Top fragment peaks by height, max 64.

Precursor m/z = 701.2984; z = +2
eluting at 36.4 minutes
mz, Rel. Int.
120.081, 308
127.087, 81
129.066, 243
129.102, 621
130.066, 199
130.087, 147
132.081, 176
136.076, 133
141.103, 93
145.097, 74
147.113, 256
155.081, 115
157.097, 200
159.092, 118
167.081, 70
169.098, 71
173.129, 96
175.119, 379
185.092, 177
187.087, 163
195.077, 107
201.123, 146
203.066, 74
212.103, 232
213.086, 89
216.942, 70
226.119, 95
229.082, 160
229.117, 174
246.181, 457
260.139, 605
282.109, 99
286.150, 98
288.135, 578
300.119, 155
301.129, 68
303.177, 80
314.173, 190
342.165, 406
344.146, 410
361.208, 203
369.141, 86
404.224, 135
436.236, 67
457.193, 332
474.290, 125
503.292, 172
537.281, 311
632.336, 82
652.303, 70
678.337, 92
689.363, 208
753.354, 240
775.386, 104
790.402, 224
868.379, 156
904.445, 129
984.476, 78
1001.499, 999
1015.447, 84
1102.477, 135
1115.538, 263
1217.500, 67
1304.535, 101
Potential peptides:
1. PSDSFDTDYAQR: 0.99
Modified residues: none
Elemental formula: C59H84N16O24
Share of listed intensity explained: 24%
Backbone bonds with an ion: 10 of 11
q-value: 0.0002
Stretches of unproven order: Y9-A10
Identified fragments:
F immonium	120.081
Y immonium	136.076
a2	157.097
b2-H2O	167.081
y1	175.119
b2	185.092
b3-H2O	282.109
y2-NH3	286.150
b3	300.119
y2	303.177
b4-H2O	369.141
y4	537.281
y5	652.303
y6	753.354
y7	868.379
y8	1015.447
y9	1102.477
y10	1217.500
y11	1304.535

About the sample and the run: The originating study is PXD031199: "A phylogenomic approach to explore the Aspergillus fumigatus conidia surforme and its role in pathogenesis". Sample details: material: conidial surface peptides (trypsin shaving); medium: potato dextrose agar. Proteins were cut into peptides with trypsin. Mass spectrometer: Q Exactive HF.